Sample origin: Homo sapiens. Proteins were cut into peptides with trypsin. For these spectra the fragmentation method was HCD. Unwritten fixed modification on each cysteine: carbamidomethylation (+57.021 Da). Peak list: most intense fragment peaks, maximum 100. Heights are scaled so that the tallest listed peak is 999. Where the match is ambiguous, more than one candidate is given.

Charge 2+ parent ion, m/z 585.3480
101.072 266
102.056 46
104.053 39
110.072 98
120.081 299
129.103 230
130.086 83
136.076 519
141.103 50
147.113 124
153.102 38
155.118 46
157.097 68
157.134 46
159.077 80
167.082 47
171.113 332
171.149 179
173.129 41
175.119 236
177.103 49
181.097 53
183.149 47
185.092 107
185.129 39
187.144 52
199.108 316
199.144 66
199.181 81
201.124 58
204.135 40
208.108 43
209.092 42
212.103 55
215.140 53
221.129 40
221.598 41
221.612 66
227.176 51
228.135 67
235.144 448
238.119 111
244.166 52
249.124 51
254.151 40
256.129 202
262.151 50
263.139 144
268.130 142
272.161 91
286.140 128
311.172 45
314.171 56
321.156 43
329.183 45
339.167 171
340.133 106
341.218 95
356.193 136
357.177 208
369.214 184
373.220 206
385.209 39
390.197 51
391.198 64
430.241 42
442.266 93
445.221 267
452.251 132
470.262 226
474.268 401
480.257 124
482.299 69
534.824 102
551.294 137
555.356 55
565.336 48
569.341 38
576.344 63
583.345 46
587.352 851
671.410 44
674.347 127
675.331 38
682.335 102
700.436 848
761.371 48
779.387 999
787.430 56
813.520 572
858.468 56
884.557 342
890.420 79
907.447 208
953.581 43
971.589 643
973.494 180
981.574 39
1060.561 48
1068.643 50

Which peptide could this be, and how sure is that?
TPSALILTPTR [very high]

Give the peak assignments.
y1 = 175.12, y3 = 373.22, y4 = 474.27, y5 = 587.35, y6 = 700.44, y7 = 813.52, y8 = 884.56, y9 = 971.59, y10 = 1068.64, y10++ = 534.82, b2 = 199.11, b3 = 286.14, b4 = 357.18, b5 = 470.26, b6 = 583.35, y3-NH3 = 356.19, y5-H2O = 569.34, y9-H2O = 953.58, b2-H2O = 181.10, b3-H2O = 268.13, b4-H2O = 339.17, b5-H2O = 452.25, b6-H2O = 565.34, a2 = 171.11, a4 = 329.18, a5 = 442.27, precursor-H2O++ = 576.34, int(PS-CO) = 157.10, int(AL-CO) = 157.13, int(SA) = 159.08, int(PS-H2O) = 167.08, int(PS) = 185.09, int(AL) = 185.13, int(LT-CO) = 187.14, int(LI-CO) = 199.18, int(LT) = 215.14, int(LI) = 227.18, int(PSA-H2O) = 238.12, int(SAL-H2O) = 254.15, int(PSA) = 256.13, int(SAL) = 272.16, int(PSAL) = 369.21, int(PSALI) = 482.30

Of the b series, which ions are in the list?
b2, b3, b4, b5 and b6.

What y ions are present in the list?
y1, y3, y4, y5, y6, y7, y8, y9 and y10.

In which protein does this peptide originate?
Probable ATP-dependent RNA helicase DDX59 (DDX59, Q5T1V6), residues 271 to 281.

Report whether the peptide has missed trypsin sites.
No site was missed.